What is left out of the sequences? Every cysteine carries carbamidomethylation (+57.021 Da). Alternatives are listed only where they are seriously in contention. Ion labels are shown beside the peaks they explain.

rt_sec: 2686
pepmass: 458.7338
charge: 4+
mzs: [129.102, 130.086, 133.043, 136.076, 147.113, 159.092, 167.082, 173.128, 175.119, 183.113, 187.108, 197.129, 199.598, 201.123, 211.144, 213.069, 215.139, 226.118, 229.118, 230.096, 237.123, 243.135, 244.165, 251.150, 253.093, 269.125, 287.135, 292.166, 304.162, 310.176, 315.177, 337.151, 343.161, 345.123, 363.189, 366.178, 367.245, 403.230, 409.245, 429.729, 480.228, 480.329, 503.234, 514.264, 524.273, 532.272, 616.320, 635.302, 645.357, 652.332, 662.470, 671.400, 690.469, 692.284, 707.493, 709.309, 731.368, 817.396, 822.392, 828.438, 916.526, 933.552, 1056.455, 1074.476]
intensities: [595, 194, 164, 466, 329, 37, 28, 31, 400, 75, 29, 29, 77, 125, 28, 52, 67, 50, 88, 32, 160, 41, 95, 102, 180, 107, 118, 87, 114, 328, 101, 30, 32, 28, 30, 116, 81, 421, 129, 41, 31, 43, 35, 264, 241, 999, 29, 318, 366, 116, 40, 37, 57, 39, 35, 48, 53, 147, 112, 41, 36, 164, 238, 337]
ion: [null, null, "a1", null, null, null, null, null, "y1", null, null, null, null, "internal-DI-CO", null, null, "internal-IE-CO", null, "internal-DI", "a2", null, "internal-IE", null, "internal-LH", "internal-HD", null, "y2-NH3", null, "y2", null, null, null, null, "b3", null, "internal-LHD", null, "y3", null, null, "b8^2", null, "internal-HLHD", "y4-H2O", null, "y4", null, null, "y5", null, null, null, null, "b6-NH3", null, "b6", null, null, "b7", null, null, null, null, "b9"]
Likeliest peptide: CPSNLHLHDIIEVER
Confidence: 99%
PTMs: only the fixed ones; Elemental formula: C78H126N24O25S; Calculated mass: 1830.9047 Da; Explained intensity: 47%; Protein's organism: Schistosoma mansoni; Order not fixed by the main ion series: C1-S3, N4-H6

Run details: Derived from Schistosoma mansoni. Experimental condition: material: esophageal fragment; time: adult, 45 days after mouse infection. Digestion enzyme: trypsin.